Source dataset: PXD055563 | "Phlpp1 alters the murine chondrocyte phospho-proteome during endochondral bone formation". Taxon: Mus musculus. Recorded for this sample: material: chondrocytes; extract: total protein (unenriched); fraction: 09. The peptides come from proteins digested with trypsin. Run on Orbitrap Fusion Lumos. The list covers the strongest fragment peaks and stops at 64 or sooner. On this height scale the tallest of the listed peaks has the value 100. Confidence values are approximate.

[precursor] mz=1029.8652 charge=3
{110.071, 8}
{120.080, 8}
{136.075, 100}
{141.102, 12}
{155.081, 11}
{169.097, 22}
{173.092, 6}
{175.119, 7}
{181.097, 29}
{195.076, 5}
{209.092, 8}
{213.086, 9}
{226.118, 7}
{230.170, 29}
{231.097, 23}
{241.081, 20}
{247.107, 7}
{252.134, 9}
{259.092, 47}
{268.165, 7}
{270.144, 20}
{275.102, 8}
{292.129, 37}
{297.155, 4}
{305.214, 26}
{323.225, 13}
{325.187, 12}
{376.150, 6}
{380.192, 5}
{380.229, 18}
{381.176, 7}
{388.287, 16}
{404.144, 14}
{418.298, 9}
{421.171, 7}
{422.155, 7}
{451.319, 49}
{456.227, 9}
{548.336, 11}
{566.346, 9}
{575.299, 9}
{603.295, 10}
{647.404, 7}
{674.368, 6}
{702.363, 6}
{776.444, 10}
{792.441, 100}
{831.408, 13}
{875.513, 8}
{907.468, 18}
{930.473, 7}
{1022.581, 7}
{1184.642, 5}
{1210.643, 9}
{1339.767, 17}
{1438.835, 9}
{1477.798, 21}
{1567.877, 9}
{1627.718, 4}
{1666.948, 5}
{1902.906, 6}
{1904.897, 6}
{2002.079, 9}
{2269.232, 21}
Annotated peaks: 451.32 = y1, 566.35 = y2, 792.44 = y4, 907.47 = y5, 1339.77 = y6, 1438.84 = y7, 1567.88 = y8, 1666.95 = y9, 2002.08 = y12, 2269.23 = y15, 259.09 = b2, 422.16 = b3, 548.34 = y2-H2O, 241.08 = b2-H2O, 404.14 = b3-H2O, 231.10 = a2, 141.10 = int PA-CO, 155.08 = int PG, 169.10 = int PA, 173.09 = int AT, 213.09 = int DP, 226.12 = int QP, 252.13 = int PAT-H2O, 268.17 = int PGL, 270.14 = int PAT, 292.13 = int YQ, 297.16 = int QPA, 325.19 = int PGLG, 421.17 = int EYQ, 456.23 = int PGLGM, 603.30 = int PGLGMF, 647.40 = int VK(tmtpro)D, 776.44 = int EVK(tmtpro)D, 120.08 = immonium F, 136.08 = immonium Y, 305.21 = cleaved tag
Plausible peptides:
1) EEYQPATPGLGMFVEVK(tmtpro)DPEDK(tmtpro) 0.99
Mods: a TMTpro tag on K17 and a TMTpro tag on K22 | Formula: C126[13C]14H217N27[15N]4O44S | Matched intensity: 71% | Bonds covered: 12 of 21 | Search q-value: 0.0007 | Taxon: Mus musculus | Measured neutral mass: 3086.574 Da | Residues the ladder does not order: Q4-T7, P8-L10, G11-F13, P19-E20